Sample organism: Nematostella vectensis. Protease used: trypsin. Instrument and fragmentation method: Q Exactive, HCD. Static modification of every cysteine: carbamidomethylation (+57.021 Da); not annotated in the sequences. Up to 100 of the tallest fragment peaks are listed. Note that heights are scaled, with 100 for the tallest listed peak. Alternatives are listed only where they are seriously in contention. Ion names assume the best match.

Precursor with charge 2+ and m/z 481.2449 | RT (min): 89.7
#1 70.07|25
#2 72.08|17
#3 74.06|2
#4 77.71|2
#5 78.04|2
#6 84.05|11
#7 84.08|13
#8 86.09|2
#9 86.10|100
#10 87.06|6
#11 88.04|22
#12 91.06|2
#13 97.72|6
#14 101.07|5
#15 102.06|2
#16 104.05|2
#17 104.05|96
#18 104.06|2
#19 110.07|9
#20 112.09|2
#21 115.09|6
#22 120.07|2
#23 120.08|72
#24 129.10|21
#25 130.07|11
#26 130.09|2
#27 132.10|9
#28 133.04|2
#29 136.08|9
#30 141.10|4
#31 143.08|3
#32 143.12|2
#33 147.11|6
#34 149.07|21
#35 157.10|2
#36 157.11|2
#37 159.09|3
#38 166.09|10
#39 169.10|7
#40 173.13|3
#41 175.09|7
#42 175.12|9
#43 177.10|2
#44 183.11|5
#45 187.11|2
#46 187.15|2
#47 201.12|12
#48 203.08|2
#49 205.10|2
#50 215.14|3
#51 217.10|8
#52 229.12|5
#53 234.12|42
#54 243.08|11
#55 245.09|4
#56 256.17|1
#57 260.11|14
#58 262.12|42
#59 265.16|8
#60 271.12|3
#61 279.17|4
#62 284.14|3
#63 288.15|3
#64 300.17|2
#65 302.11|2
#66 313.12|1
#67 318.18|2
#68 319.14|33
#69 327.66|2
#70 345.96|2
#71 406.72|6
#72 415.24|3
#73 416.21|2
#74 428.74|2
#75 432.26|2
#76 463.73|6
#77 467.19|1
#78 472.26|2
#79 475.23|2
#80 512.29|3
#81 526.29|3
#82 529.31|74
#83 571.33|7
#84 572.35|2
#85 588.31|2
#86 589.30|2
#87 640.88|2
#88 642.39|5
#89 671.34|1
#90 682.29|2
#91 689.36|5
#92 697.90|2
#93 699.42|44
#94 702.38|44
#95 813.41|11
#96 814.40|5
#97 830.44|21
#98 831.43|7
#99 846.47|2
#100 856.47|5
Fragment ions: 70.07 immonium P | 84.05 immonium Q-NH3 | 86.10 immonium L/I | 101.07 immonium Q | 104.05 immonium M | 112.09 immonium R-NH3 | 132.10 y1 | 159.09 immonium W | 243.08 b2-NH3 | 260.11 b2 | 300.17 y2-H2O | 318.18 y2 | 415.24 y3 | 416.21 int(QMR) | 571.33 y4 | 702.38 y5 | 813.41 y6-NH3 | 830.44 y6
Candidate: MQMRPWL (0.90)
Molecular formula: C43H68N12O9S2
Matched intensity: 35%
Cleavages seen: 6 of 6
Protein's organism: Nematostella vectensis
Stretches of unproven order: none